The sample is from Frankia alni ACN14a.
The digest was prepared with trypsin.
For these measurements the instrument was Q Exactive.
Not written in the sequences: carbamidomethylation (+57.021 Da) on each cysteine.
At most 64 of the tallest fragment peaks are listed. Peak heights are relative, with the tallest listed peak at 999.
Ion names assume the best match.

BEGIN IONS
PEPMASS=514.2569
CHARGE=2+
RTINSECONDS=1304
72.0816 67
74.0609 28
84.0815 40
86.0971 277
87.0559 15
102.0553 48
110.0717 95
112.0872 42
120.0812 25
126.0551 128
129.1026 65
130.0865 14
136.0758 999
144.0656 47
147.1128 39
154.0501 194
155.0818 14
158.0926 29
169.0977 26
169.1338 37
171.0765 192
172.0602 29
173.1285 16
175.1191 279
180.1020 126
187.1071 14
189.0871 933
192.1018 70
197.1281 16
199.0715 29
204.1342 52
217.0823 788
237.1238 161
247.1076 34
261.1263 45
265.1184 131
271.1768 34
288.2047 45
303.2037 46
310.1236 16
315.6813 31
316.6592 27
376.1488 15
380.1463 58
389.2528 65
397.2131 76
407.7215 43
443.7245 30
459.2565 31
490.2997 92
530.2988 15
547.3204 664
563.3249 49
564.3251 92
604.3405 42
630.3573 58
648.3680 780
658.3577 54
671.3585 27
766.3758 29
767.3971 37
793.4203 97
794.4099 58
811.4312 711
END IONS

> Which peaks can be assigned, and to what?
m/z 175.1191: y_1
m/z 288.2047: y_2
m/z 389.2528: y_3
m/z 490.2997: y_4
m/z 547.3204: y_5
m/z 648.3680: y_6
m/z 811.4312: y_7
m/z 217.0823: b_2
m/z 380.1463: b_3
m/z 158.0926: y_1-NH3
m/z 271.1768: y_2-NH3
m/z 530.2988: y_5-NH3
m/z 630.3573: y_6-H2O
m/z 315.6813: y_6-H2O^2
m/z 793.4203: y_7-H2O
m/z 794.4099: y_7-NH3
m/z 397.2131: y_7-H2O^2
m/z 199.0715: b_2-H2O
m/z 189.0871: a_2
m/z 237.1238: int(YT-CO)
m/z 247.1076: int(YT-H2O)
m/z 265.1184: int(YT)
m/z 74.0609: T immonium
m/z 86.0971: L/I immonium
m/z 102.0553: E immonium
m/z 112.0872: R-NH3 immonium
m/z 136.0758: Y immonium

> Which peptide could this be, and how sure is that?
{"SEYTGTTLR": 0.99}

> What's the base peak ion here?
Ion Y immonium is the peak at m/z 136.0758: the immonium ion of tyrosine.

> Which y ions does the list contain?
y1, y2, y3, y4, y5, y6 and y7.

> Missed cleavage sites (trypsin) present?
No.

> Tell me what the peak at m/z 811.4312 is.
Ion y_7 is the peak at m/z 811.4312: the last 7 residues (YTGTTLR), charge 1+.